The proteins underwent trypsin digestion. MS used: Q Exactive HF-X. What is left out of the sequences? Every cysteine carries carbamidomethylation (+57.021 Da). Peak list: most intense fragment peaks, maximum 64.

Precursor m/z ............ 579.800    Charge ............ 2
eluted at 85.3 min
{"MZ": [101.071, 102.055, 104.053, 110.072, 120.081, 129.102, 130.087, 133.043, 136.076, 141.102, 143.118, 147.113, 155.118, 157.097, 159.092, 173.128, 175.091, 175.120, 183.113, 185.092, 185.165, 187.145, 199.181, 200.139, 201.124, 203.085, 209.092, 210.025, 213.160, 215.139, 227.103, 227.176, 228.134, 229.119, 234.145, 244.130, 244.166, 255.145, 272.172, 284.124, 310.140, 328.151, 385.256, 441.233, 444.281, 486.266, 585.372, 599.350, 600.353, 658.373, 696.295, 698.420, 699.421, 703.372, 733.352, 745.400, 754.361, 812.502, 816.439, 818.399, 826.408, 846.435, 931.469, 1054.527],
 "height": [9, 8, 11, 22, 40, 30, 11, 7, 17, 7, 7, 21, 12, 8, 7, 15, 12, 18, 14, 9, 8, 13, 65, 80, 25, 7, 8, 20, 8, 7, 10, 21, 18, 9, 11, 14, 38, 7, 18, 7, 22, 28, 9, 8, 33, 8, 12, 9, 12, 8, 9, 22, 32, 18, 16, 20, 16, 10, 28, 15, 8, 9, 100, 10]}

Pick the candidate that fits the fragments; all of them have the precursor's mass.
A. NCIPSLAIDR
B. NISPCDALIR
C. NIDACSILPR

It is C, NIDACSILPR.

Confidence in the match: 99%
Fragment matches: 133.043 [C(cam) immonium]; 175.120 [y1]; 200.139 [a2]; 228.134 [b2]; 255.145 [y2-NH3]; 272.172 [y2]; 385.256 [y3]; 585.372 [y5]; 745.400 [y6]; 816.439 [y7]; 931.469 [y8]